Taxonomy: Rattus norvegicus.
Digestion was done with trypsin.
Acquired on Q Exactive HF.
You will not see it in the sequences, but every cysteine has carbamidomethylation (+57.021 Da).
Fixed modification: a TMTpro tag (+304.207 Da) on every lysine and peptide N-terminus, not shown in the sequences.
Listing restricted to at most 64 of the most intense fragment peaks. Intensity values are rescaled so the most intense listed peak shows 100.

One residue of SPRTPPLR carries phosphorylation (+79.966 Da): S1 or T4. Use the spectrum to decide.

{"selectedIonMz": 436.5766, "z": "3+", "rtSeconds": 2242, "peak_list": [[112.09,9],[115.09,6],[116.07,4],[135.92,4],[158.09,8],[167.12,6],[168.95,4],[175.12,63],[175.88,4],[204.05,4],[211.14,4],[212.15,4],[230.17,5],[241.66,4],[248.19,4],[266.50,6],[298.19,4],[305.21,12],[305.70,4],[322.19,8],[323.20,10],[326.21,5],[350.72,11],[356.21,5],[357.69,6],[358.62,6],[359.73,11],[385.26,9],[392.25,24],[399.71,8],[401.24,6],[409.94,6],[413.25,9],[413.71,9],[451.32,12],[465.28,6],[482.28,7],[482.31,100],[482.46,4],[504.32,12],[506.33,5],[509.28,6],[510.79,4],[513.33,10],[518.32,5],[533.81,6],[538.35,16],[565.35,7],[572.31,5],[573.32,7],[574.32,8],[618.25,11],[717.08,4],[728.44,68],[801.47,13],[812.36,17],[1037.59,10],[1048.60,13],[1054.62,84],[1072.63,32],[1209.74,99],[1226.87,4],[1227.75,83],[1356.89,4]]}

The modification must be on T4, not on S1, to fit b3(2+) at 323.20 and b1 at 392.25. The modification is on T4: SPRT[+79.9663]PPLR.

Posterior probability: 99%
What each peak is: 112.09 -> imm R-NH3; 158.09 -> y1-NH3; 175.12 -> y1; 241.66 -> y4(2+); 305.21 -> tag ion; 323.20 -> b3(2+); 385.26 -> y3; 392.25 -> b1; 413.25 -> b5-H3PO4(2+); 413.71 -> b4(2+); 465.28 -> y4-NH3; 482.31 -> y4; 518.32 -> b7-H3PO4(2+); 565.35 -> y5-H3PO4; 728.44 -> b4-H3PO4